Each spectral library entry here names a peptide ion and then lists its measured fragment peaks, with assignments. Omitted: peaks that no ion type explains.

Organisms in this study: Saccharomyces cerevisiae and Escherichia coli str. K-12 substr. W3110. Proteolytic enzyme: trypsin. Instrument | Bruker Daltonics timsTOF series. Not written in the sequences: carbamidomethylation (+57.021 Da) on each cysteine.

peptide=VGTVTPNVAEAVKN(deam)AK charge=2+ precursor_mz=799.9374
240.136 70 b3-H2O
258.142 32 b3
311.172 18 int. PNV
333.175 38 y3
440.252 120 b5-H2O
458.269 41 b5
560.345 26 y5
582.290 18 int. PNVAEA
631.374 16 y6
760.414 60 y7
831.460 117 y8
1039.550 23 b11
1141.615 433 y11
1225.633 20 y12-NH3
1242.671 186 y12
1381.740 19 b14
1499.806 108 y15
1598.870 999 p
Confidence in the match: 95%

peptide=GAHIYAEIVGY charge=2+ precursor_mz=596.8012
239.100 119 y2
248.114 120 b3-H2O
266.126 234 b3
322.187 69 int. AHI
351.213 207 a4
379.209 273 b4
542.272 250 b5
613.310 234 b6
714.359 108 a7
742.351 999 b7
855.428 460 b8
954.498 131 b9
1011.531 92 b10
Confidence in the match: 99%